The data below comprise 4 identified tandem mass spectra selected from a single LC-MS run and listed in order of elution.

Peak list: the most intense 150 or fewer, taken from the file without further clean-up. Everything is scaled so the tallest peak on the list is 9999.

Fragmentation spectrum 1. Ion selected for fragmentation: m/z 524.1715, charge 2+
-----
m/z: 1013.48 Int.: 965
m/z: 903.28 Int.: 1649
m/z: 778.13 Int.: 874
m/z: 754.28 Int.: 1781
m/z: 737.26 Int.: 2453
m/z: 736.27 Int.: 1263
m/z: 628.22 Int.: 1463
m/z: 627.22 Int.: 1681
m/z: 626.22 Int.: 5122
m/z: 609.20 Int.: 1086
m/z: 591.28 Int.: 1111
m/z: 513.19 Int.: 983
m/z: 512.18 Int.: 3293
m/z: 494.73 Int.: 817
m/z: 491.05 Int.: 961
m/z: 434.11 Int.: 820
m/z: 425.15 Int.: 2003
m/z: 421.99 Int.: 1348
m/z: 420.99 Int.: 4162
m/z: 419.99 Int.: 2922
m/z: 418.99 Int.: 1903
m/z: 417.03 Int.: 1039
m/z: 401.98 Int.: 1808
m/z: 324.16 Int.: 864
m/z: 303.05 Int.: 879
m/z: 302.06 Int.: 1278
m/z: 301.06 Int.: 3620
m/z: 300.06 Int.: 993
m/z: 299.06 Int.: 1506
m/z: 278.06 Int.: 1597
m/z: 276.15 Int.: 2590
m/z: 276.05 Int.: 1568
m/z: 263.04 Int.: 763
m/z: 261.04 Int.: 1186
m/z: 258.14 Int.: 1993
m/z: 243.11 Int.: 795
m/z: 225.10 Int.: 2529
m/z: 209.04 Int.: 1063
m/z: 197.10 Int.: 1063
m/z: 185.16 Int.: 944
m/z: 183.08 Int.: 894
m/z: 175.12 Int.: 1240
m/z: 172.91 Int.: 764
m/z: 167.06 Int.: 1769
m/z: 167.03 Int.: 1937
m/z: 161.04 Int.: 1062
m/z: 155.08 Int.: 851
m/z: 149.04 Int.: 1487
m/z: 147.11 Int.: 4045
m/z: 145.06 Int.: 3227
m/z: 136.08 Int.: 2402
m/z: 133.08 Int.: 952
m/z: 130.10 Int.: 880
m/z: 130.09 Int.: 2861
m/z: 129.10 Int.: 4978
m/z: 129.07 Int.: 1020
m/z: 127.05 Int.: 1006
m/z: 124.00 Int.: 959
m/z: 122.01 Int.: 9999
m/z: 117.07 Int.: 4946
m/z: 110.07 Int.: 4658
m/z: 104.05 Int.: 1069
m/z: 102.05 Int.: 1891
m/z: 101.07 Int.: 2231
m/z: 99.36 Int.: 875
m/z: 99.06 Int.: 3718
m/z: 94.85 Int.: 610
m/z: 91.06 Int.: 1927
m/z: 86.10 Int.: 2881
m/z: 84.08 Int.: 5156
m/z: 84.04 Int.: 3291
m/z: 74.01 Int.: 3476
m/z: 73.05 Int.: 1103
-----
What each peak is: y1 +K = 147.11; y2 +E = 276.15; y3 +C[+45.9877] = 425.15; y4 +S = 512.18; y5 +N = 626.22; y6 +Q = 754.28; y7 +C[+45.9877] = 903.28; b2 +GS = 145.06; y1-H2O = 129.10; y1-NH3 = 130.09; y2-H2O = 258.14; y5-NH3 = 609.20; y6-H2O = 736.27; y6-NH3 = 737.26; b2-H2O = 127.05; b3-H2O = 276.05; a2 = 117.07; imm E-H2O = 84.04; imm K-NH3 = 84.08; imm Q = 101.07; imm E = 102.05; y1-H2O iso1 = 130.10; y4 iso1 = 513.19; y5 iso1 = 627.22
Putative peptide: GSC[+45.9877]QNSC[+45.9877]EK (probable)
Measured neutral mass: 1046.328 Da

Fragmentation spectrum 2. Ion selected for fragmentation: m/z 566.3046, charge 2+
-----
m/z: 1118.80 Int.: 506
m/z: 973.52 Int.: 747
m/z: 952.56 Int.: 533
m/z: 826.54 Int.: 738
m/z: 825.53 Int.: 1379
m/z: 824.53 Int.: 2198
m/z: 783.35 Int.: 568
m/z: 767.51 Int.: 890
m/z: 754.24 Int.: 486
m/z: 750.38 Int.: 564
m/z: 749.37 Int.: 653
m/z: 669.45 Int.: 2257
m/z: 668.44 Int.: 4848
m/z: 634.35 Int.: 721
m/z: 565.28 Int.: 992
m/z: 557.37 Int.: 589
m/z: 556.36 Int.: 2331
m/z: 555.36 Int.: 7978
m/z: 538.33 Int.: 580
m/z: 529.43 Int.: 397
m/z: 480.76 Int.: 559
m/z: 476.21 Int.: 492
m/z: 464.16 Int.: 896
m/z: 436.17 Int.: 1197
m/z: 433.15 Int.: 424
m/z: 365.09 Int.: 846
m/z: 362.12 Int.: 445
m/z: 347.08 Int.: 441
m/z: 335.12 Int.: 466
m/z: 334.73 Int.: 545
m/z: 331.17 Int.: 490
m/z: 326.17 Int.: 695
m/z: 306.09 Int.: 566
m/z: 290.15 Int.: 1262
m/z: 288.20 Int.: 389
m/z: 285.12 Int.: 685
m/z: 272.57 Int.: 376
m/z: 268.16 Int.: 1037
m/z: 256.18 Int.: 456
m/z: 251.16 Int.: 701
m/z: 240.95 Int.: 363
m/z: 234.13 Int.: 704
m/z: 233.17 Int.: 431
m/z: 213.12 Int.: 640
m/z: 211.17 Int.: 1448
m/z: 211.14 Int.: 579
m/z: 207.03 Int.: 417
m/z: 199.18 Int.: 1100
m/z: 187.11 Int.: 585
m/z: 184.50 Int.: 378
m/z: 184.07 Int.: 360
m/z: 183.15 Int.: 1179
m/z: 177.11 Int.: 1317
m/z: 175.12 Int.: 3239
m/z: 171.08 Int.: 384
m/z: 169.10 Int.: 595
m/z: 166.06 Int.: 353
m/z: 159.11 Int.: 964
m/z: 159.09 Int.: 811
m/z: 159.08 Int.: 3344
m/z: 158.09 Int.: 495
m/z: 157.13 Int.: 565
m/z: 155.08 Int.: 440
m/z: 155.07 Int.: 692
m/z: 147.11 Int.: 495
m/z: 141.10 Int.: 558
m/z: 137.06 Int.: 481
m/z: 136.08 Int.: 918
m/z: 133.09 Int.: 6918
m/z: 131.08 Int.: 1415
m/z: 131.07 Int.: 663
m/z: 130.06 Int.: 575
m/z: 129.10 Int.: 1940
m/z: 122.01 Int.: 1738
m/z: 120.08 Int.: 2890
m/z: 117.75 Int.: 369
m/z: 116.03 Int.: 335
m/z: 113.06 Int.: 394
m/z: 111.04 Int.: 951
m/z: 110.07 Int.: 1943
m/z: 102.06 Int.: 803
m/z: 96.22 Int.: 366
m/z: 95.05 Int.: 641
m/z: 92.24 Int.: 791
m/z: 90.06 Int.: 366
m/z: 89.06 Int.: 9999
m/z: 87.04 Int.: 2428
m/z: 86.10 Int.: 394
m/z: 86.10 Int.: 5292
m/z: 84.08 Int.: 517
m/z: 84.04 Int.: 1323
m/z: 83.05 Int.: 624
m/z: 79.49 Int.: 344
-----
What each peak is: y1 +R = 175.12; y2 +L = 288.20; y5 +PAV = 555.36; y6 +L = 668.44; y6^2 = 334.73; y7 +V = 767.51; y8 +G = 824.53; y9 +C[+45.9877] = 973.52; b2 +TG = 159.08; b4 +C[+45.9877]G = 365.09; b5 +V = 464.16; y1-NH3 = 158.09; y5-NH3 = 538.33; b4-H2O = 347.08; a2 = 131.08; a5 = 436.17; int PAV = 268.16; int C[+45.9877]GV = 306.09; imm L/I = 86.10; y5 iso1 = 556.36; y5 iso2 = 557.37; y6 iso1 = 669.45; y8 iso1 = 825.53
Putative peptide: TGC[+45.9877]GVLPAVLR (probable)
Taxon: Canis lupus; Measured neutral mass: 1130.595 Da

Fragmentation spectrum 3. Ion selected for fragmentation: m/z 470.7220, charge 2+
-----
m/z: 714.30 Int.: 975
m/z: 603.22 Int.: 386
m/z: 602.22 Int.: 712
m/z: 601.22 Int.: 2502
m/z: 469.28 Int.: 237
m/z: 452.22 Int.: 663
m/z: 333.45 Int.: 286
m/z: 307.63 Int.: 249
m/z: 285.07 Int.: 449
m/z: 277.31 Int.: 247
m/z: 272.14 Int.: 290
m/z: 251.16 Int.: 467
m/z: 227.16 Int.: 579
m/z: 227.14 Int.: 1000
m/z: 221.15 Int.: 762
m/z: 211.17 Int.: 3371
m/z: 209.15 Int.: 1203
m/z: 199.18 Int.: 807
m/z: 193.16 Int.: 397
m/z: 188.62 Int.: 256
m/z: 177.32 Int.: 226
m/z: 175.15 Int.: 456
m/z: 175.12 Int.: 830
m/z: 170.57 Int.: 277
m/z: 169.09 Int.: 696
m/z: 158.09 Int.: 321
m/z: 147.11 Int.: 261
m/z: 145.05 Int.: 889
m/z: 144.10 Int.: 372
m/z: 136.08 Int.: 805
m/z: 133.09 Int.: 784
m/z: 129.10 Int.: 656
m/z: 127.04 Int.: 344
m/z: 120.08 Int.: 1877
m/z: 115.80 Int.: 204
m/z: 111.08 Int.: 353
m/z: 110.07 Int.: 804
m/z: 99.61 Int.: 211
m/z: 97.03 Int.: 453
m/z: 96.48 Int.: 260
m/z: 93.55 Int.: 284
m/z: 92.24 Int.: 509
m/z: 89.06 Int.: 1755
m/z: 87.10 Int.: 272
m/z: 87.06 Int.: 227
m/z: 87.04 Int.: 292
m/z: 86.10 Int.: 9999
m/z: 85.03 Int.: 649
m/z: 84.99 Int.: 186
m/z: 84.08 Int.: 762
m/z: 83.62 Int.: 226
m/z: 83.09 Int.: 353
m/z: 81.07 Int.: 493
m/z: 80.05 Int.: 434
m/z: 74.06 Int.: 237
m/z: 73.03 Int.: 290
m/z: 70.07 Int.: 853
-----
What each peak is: y1 +R = 175.12; y3 +YN = 452.22; y4 +C[+45.9877] = 601.22; y5 +L = 714.30; b2 +[+42.0106]-AL = 227.14; y1-NH3 = 158.09; y2-NH3 = 272.14; imm L/I = 86.10; imm N = 87.06; imm Y = 136.08; imm L/I iso1 = 87.10; y4 iso1 = 602.22; y4 iso2 = 603.22
Putative peptide: [+42.0106]-ALLC[+45.9877]YNR (probable)
Measured neutral mass: 939.429 Da

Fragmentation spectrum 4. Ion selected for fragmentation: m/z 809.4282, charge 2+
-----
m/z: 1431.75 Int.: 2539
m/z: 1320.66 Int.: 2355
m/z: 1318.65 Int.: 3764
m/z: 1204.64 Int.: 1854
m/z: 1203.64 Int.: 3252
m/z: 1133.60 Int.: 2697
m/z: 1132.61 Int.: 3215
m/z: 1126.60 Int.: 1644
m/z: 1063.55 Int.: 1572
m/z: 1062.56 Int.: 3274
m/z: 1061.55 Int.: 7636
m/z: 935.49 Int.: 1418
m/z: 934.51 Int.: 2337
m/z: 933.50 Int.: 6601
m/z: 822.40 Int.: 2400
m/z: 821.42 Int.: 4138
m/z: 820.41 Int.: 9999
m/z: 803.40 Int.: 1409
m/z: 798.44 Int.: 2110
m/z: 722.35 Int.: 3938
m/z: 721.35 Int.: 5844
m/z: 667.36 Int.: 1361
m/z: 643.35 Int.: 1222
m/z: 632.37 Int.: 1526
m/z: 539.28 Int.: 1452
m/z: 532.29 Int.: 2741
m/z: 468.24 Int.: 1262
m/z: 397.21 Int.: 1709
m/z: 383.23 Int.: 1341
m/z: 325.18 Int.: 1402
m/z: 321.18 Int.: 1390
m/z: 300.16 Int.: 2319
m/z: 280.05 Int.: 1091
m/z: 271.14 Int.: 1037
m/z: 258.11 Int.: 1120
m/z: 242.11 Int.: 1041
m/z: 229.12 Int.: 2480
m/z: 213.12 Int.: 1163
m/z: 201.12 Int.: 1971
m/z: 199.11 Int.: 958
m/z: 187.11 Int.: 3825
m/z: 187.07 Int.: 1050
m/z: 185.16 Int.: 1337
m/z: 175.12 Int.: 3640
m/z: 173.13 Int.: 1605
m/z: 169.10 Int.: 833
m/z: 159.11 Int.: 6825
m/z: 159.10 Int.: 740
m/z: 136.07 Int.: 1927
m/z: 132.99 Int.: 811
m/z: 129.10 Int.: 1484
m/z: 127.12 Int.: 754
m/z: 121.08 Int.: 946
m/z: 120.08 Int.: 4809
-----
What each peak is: y1 +R = 175.12; y6 = 721.35; y7 +V = 820.41; y8 +I = 933.50; y9 +Q = 1061.55; y10 +A = 1132.61; y11 +A = 1203.64; y12 +D = 1318.65; y13 +L = 1431.75; b2 +SV = 187.11; b8 = 798.44; y7-NH3 = 803.40; b2-H2O = 169.10; b4-H2O = 397.21; b5-H2O = 468.24; b6-H2O = 539.28; a2 = 159.11; int DA = 187.07; int LD-CO = 201.12; int LD = 229.12; int DAA = 258.11; int LDA = 300.16; y6 iso1 = 722.35; y7 iso1 = 821.42; y8 iso1 = 934.51; y9 iso1 = 1062.56; y11 iso1 = 1204.64
Putative peptide: SVLDAAQIVGLNC[+45.9877]LR (probable)
Taxon: Canis lupus; Measured neutral mass: 1616.842 Da

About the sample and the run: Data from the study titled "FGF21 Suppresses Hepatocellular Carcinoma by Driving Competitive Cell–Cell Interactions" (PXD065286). Sample origin: Canis lupus familiaris. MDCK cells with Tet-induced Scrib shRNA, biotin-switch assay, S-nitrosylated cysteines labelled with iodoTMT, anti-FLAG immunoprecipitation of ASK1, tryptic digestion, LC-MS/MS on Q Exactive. Sample details: strain: MDCK; material: cells; genotype: FLAG-tagged ASK1 stable expression with tetracycline-inducible Scrib shRNA; extract: biotin switch, anti-FLAG immunoprecipitation of ASK1, trypsin digest. Proteolytic enzyme: trypsin. The mass spectrometer used for acquisition was Q Exactive.